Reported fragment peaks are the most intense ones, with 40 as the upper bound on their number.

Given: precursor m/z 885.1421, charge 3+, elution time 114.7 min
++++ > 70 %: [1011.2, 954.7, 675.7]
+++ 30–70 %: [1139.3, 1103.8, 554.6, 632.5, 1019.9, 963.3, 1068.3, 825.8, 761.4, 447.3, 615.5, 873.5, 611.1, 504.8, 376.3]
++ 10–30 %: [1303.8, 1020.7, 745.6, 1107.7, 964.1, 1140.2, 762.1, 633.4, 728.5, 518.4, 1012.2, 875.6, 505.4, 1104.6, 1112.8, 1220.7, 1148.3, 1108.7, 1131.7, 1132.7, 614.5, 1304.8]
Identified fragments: nothing assigned
Peptide: no reliable match
Precursor neutral mass: 2652.404 Da

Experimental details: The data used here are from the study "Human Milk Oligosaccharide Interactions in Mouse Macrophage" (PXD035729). Sample origin: Mus musculus. Recorded for this sample: strain: RAW 264.7; material: macrophage cells; extract: streptavidin enrichment of probe-crosslinked proteins. The digesting enzyme was trypsin. For these spectra the fragmentation method was CID. Low-resolution MS/MS; allow 0.5 m/z on fragment masses.